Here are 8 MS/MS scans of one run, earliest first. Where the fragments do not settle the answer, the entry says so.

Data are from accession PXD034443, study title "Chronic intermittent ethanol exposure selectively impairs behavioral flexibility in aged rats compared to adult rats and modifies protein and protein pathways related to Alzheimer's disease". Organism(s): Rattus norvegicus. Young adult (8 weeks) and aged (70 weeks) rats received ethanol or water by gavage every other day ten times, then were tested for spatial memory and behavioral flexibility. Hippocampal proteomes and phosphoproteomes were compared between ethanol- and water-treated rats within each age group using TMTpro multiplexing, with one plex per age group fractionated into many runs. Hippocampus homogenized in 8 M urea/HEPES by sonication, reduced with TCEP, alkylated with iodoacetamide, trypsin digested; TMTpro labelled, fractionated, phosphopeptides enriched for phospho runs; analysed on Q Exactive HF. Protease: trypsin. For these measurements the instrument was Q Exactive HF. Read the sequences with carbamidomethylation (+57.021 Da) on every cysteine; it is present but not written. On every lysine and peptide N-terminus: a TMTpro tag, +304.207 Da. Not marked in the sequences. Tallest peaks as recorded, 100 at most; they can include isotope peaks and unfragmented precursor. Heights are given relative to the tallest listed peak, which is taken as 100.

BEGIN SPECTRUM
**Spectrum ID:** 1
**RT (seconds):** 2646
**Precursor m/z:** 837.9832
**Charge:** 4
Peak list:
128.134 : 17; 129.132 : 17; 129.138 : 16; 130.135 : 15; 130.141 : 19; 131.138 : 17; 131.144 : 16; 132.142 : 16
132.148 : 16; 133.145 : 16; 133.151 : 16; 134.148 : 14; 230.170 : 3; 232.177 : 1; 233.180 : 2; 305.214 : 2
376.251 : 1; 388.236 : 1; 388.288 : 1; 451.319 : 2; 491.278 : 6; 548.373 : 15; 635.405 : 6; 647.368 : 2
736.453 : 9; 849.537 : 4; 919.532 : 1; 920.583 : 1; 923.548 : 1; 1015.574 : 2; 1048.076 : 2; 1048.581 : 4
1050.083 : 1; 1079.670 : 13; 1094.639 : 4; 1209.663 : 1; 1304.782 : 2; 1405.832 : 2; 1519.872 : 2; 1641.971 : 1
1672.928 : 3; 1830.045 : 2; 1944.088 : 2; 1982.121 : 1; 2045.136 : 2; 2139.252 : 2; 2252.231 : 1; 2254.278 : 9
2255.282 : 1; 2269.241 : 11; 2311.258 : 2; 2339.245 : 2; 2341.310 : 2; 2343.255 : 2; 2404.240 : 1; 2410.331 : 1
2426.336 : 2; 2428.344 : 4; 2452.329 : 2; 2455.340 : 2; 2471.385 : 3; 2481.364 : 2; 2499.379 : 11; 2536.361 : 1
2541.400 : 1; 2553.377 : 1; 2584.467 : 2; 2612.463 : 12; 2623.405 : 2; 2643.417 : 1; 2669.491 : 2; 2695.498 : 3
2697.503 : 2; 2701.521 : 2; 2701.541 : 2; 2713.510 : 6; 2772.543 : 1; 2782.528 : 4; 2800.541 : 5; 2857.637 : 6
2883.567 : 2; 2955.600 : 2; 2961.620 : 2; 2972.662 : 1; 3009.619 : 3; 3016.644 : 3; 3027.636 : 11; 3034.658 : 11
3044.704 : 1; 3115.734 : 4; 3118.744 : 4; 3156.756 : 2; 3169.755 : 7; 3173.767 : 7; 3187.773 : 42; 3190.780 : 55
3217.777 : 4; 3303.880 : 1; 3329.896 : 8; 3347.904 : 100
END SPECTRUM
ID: ADGVKPQTNSTKN[Deamidated]SSAITSPK 90%
Modifications: deamidation on N13; Molecular formula: C120[13C]28H250N30[15N]8O47; Precursor error: -0.2 ppm
Interpreted peaks: 128.13 reporter ion, 129.13 reporter ion, 129.14 reporter ion, 130.14 reporter ion, 130.14 reporter ion, 131.14 reporter ion, 131.14 reporter ion, 132.14 reporter ion, 132.15 reporter ion, 133.15 reporter ion, 133.15 reporter ion, 134.15 reporter ion, 305.21 tag ion, 376.25 b1, 451.32 y1, 491.28 b2, 548.37 y2, 635.41 y3, 647.37 b4, 736.45 y4, 849.54 y5, 1079.67 b5, 1094.64 y8, 1209.66 y9, 1304.78 b7, 1405.83 b8, 1519.87 b9, 1641.97 y10, 1830.05 y12, 1944.09 y13, 2045.14 y14, 2252.23 y16-H2O, 2697.50 b18-NH3

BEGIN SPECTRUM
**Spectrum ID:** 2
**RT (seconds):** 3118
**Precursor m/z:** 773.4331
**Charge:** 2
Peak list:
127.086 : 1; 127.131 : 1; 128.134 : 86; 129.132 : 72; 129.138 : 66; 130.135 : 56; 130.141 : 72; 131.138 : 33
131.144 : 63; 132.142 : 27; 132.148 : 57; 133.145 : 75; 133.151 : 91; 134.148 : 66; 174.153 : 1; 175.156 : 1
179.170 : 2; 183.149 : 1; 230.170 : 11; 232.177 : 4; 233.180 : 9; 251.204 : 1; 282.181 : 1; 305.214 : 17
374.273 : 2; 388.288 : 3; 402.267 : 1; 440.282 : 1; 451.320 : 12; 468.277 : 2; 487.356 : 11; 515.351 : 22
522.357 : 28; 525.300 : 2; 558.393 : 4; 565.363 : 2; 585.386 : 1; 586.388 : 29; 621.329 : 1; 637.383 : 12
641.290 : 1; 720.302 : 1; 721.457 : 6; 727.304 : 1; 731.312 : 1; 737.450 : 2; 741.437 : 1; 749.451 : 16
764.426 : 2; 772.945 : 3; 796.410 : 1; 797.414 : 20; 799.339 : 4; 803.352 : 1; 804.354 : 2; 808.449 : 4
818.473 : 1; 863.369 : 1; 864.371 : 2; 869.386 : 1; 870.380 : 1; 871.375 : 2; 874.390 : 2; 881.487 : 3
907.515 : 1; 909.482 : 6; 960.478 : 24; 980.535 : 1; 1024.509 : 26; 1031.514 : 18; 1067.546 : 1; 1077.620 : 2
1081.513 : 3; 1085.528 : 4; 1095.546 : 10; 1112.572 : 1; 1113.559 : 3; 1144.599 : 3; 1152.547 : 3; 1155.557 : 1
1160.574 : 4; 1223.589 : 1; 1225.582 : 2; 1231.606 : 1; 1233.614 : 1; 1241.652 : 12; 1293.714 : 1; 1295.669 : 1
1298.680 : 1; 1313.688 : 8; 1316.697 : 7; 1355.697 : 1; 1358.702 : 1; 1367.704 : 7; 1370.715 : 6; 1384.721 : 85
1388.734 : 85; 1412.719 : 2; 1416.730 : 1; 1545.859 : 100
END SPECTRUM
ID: PLAYCDAK 99%
Modifications: only the fixed ones; Molecular formula: C57[13C]14H114N12[15N]4O19S; Precursor error: -0.1 ppm
Interpreted peaks: 127.13 reporter ion, 128.13 reporter ion, 129.13 reporter ion, 129.14 reporter ion, 130.14 reporter ion, 130.14 reporter ion, 131.14 reporter ion, 131.14 reporter ion, 132.14 reporter ion, 132.15 reporter ion, 133.15 reporter ion, 133.15 reporter ion, 134.15 reporter ion, 305.21 tag ion, 374.27 a1, 402.27 b1, 451.32 y1, 487.36 a2, 515.35 b2, 522.36 y2, 558.39 a3, 586.39 b3, 637.38 y3, 721.46 a4, 749.45 b4, 764.43 parent-H2O(2+), 797.41 y4, 881.49 a5, 909.48 b5, 960.48 y5, 1024.51 b6, 1031.51 y6, 1067.55 a7, 1095.55 b7, 1144.60 y7, 1545.86 parent

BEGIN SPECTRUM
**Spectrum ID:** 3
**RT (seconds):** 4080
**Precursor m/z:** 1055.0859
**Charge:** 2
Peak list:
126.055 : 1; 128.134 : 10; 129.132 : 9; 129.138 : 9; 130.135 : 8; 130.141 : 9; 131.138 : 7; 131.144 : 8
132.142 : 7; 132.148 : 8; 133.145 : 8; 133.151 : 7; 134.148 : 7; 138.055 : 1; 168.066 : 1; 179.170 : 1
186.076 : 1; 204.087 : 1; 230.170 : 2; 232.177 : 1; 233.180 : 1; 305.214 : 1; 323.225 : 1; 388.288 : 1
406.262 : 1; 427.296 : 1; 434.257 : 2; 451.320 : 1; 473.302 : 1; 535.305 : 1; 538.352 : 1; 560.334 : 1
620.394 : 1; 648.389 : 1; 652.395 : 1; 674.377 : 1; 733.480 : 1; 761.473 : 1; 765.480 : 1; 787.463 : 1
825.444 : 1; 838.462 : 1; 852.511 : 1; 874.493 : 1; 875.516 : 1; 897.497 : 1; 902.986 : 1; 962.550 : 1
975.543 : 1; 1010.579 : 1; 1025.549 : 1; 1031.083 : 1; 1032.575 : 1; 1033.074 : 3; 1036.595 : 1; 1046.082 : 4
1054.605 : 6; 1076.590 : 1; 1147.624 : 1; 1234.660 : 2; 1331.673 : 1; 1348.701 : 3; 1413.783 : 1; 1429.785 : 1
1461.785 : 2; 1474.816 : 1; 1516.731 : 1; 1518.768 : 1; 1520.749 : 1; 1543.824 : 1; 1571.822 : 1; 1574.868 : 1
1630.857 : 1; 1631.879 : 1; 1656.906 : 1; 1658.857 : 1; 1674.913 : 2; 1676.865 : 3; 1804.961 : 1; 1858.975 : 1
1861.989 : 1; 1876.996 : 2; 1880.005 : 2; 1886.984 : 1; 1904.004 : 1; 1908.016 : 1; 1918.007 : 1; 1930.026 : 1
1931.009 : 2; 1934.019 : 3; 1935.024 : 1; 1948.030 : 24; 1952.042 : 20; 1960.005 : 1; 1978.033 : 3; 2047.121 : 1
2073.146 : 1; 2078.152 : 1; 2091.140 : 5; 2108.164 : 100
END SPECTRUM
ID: no peptide assigned

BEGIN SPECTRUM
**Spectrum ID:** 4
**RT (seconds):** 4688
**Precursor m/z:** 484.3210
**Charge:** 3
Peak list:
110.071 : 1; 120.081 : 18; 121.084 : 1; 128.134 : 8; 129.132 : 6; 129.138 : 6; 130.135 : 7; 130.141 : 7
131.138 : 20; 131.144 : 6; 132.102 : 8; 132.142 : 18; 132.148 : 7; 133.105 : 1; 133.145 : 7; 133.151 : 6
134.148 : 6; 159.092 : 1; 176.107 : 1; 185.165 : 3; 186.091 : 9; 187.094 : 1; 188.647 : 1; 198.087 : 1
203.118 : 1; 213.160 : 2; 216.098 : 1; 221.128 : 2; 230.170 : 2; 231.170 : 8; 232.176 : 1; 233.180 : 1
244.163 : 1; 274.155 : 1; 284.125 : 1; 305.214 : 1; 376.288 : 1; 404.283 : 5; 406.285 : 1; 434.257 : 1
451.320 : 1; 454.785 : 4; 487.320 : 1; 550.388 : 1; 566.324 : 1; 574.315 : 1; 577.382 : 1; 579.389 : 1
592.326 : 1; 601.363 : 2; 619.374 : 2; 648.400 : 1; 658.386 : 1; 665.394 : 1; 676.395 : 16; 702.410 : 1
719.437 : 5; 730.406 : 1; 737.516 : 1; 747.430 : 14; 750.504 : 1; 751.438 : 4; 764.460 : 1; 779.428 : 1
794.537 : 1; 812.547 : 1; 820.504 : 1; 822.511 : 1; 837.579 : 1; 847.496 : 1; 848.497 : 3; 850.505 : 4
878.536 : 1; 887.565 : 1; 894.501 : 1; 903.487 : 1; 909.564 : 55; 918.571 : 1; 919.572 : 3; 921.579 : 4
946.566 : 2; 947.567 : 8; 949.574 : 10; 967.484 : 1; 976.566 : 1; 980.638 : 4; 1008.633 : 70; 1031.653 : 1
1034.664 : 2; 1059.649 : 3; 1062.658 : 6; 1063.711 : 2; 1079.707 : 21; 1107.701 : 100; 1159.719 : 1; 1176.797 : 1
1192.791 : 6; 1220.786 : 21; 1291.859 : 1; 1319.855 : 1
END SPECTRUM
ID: KGDVVIVL 98%
Modifications: only the fixed ones; Molecular formula: C55[13C]14H121N11[15N]4O17; Precursor error: -0.3 ppm
Interpreted peaks: 128.13 reporter ion, 129.13 reporter ion, 129.14 reporter ion, 130.14 reporter ion, 130.14 reporter ion, 131.14 reporter ion, 131.14 reporter ion, 132.14 reporter ion, 132.15 reporter ion, 133.15 reporter ion, 133.15 reporter ion, 134.15 reporter ion, 213.16 y2-H2O, 231.17 y2, 232.18 y2 13C, 305.21 tag ion, 737.52 b1, 794.54 b2, 909.56 b3, 980.64 a4, 1008.63 b4, 1079.71 a5, 1107.70 b5, 1192.79 a6, 1220.79 b6, 1291.86 a7, 1319.86 b7

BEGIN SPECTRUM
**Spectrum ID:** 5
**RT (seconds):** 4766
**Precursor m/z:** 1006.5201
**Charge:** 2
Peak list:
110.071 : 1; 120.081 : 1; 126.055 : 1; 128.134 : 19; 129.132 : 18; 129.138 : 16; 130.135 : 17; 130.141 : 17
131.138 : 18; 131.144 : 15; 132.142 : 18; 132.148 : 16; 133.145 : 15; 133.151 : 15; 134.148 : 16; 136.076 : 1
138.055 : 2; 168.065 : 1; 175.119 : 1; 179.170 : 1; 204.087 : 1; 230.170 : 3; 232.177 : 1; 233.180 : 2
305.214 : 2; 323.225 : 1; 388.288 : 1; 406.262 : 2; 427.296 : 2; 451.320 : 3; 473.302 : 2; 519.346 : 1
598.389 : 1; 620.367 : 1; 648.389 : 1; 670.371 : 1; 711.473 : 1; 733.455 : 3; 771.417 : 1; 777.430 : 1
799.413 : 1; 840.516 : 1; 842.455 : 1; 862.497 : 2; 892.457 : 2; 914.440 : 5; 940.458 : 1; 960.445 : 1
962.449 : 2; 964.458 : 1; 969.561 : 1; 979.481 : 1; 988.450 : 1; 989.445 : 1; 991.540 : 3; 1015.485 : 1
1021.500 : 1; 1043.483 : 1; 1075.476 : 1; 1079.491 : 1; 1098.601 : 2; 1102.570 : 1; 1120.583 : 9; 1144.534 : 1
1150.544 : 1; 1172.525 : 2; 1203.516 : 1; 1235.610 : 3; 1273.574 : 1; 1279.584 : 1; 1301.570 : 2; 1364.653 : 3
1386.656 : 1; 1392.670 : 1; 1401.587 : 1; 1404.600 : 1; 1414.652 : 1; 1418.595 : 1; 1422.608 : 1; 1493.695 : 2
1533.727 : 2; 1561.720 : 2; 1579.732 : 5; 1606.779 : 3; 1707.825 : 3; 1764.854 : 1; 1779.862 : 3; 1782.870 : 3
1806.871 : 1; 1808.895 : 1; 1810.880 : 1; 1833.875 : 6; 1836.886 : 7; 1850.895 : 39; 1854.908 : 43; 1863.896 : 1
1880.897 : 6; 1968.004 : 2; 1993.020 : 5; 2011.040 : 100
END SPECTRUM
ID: TLEEDEEELFK with a sodium ion in place of a proton (+21.982 Da); the site is not settled 40% or anything else 60%
Interpreted peaks: 120.08 Imm-F, 128.13 reporter ion, 129.13 reporter ion, 129.14 reporter ion, 130.14 reporter ion, 130.14 reporter ion, 131.14 reporter ion, 131.14 reporter ion, 132.14 reporter ion, 132.15 reporter ion, 133.15 reporter ion, 133.15 reporter ion, 134.15 reporter ion, 305.21 tag ion, 406.26 b1, 451.32 y1, 519.35 b2, 598.39 y2, 648.39 b3, 711.47 y3, 777.43 b4, 862.50 y4, 892.46 b5, 991.54 y5, 1021.50 b6, 1102.57 y6-H2O, 1120.58 y6, 1150.54 b7, 1235.61 y7, 1273.57 a8, 1301.57 b8, 1364.65 y8, 1386.66 a9, 1414.65 b9, 1493.70 y9, 1533.73 a10, 1561.72 b10, 1606.78 y10

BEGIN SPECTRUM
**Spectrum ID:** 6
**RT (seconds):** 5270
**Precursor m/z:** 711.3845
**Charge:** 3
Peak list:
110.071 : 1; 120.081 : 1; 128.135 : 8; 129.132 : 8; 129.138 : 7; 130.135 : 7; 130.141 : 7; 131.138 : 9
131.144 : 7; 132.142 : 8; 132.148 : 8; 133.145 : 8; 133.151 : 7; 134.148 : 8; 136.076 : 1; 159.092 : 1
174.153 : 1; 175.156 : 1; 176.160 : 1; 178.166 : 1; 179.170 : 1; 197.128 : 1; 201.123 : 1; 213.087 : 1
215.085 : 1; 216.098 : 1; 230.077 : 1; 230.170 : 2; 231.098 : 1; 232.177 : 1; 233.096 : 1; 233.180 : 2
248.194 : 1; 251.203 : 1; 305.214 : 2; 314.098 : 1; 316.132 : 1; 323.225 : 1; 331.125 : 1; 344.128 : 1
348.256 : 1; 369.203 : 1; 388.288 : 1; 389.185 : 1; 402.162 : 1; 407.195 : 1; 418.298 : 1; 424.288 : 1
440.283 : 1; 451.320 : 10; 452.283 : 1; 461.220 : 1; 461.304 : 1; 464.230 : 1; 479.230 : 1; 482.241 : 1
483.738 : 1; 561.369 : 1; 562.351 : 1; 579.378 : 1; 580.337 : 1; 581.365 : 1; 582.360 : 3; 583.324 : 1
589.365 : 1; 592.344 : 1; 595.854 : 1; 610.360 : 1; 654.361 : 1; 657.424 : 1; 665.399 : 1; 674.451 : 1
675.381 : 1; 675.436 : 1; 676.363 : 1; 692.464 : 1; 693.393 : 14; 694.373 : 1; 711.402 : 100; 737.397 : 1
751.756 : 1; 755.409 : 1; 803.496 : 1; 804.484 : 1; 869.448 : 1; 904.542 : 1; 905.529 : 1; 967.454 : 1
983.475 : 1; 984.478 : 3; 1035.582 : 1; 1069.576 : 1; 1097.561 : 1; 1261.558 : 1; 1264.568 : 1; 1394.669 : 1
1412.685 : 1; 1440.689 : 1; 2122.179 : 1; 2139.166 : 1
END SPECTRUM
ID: FMATNDLMTE[Dehydrated]LQK 45% or FMATNDLMT[Dehydrated]ELQK 45%
The site of the modification is ambiguous.
Interpreted peaks (top candidate): 120.08 Imm-F, 128.14 reporter ion, 129.13 reporter ion, 129.14 reporter ion, 130.14 reporter ion, 130.14 reporter ion, 131.14 reporter ion, 131.14 reporter ion, 132.14 reporter ion, 132.15 reporter ion, 133.15 reporter ion, 133.15 reporter ion, 134.15 reporter ion, 305.21 tag ion, 331.13 internal-TND, 344.13 internal-MTE[Dehydrated], 402.16 internal-ATND, 424.29 a1, 451.32 y1, 452.28 b1, 561.37 y2-H2O, 562.35 y2-NH3, 579.38 y2, 583.32 b2, 654.36 b3, 674.45 y3-H2O, 675.44 y3-NH3, 692.46 y3, 737.40 b4-H2O, 755.41 b4, 803.50 y4, 869.45 b5, 904.54 y5, 967.45 b6-NH3, 984.48 b6, 1035.58 y6, 1097.56 b7, 1412.69 a10, 1440.69 b10

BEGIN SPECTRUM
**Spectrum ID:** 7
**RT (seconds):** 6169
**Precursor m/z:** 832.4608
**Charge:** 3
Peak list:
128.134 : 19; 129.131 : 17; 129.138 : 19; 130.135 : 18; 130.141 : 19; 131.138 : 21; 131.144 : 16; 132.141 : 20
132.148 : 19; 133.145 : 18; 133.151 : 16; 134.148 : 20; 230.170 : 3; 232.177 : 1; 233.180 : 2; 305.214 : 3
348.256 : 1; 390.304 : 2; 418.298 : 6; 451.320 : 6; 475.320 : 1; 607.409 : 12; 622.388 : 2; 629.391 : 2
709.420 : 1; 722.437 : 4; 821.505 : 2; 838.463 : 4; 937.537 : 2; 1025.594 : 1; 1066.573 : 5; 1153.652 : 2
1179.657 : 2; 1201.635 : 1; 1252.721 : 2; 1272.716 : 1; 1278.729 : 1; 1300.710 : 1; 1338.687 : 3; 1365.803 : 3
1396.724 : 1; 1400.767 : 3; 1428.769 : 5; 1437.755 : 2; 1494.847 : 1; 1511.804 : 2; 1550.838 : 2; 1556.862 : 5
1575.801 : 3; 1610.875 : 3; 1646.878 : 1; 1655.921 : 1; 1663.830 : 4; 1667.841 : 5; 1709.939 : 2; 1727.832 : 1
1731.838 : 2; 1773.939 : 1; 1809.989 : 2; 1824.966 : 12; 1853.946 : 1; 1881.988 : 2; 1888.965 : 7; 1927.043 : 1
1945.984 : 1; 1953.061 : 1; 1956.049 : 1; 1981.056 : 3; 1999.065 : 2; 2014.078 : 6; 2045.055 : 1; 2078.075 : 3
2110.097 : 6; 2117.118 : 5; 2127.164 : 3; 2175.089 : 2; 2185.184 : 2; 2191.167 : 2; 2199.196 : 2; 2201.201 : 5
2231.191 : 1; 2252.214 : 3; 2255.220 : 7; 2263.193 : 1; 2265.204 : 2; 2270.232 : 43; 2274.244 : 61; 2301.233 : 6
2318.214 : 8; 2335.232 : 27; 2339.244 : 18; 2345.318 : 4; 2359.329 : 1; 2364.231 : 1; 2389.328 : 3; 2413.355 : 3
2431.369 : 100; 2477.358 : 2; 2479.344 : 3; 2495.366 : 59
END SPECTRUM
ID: LGFSEVELVQM[Oxidation]VVDGVK plus a sodium ion in place of a proton (+21.982 Da), site not determined 40% or anything else 60%
Interpreted peaks: 128.13 reporter ion, 129.13 reporter ion, 129.14 reporter ion, 130.14 reporter ion, 130.14 reporter ion, 131.14 reporter ion, 131.14 reporter ion, 132.14 reporter ion, 132.15 reporter ion, 133.15 reporter ion, 133.15 reporter ion, 134.15 reporter ion, 305.21 tag ion, 390.30 a1, 418.30 b1, 451.32 y1, 475.32 b2, 607.41 y3, 622.39 b3, 709.42 b4, 722.44 y4, 821.51 y5, 838.46 b5, 937.54 b6, 1201.64 b8, 1272.72 a9, 1300.71 b9, 1400.77 a10, 1428.77 b10, 1494.85 y11-CH4SO, 1511.80 b11-CH4SO, 1575.80 b11, 1610.88 b12-CH4SO, 1709.94 b13-CH4SO, 1773.94 b13, 1809.99 y14-CH4SO, 1824.97 b14-CH4SO, 1881.99 b15-CH4SO, 1888.97 b14, 1945.98 b15, 1981.06 b16-CH4SO, 2014.08 y16-CH4SO, 2045.06 b16, 2078.08 y16, 2495.37 parent

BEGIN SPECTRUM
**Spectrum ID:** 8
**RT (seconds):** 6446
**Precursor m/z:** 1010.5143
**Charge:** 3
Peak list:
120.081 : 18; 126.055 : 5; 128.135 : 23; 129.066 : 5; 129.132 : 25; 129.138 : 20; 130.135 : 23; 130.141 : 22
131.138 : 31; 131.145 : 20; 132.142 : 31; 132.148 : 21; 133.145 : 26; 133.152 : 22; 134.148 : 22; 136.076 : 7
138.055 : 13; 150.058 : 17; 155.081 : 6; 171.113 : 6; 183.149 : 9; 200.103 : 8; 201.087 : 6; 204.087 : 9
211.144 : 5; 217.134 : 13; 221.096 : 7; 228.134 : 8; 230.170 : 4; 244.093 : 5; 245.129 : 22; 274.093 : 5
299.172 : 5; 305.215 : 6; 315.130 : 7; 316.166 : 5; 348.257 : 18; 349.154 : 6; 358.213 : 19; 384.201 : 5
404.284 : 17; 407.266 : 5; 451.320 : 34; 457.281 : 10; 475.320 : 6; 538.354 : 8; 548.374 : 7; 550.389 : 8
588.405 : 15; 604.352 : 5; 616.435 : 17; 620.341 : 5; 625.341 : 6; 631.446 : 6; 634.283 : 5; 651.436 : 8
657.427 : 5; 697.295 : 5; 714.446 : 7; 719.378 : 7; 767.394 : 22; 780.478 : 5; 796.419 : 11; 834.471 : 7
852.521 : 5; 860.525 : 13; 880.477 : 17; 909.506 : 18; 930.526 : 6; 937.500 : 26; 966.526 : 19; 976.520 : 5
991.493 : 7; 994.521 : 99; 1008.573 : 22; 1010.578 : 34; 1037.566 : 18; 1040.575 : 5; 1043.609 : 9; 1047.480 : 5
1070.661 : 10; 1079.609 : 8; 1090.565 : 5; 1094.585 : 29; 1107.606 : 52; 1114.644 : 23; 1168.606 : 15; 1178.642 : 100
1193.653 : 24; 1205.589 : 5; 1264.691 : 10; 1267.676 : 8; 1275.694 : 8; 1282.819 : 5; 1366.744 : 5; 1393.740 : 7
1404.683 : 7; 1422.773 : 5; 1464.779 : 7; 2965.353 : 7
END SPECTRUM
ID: VSM[Oxidation]ELGGLAPFIVFDSANVDQAVAGAM 99%
Modifications: oxidation on M3; Molecular formula: C128[13C]7H214N30[15N]2O42S2; Precursor error: +0.0 ppm
Interpreted peaks: 120.08 Imm-F, 128.14 reporter ion, 129.13 reporter ion, 129.14 reporter ion, 130.14 reporter ion, 130.14 reporter ion, 131.14 reporter ion, 131.15 reporter ion, 132.14 reporter ion, 132.15 reporter ion, 133.15 reporter ion, 133.15 reporter ion, 134.15 reporter ion, 150.06 y1, 200.10 internal-AGA, 221.10 y2, 228.13 internal-LGG, 299.17 internal-QAV, 305.22 tag ion, 315.13 internal-DQA, 316.17 internal-APF, 349.15 y4, 358.21 internal-PFI, 404.28 b1, 457.28 internal-PFIV, 604.35 internal-PFIVF, 620.34 b3-H2O, 719.38 internal-PFIVFD, 767.39 b4, 880.48 b5, 909.51 a6, 930.53 b7-CH4SO, 937.50 b6, 966.53 a7, 994.52 b7, 1043.61 b8-CH4SO, 1079.61 a8, 1107.61 b8, 1114.64 b9-CH4SO, 1178.64 b9, 1275.69 b10, 1422.77 b11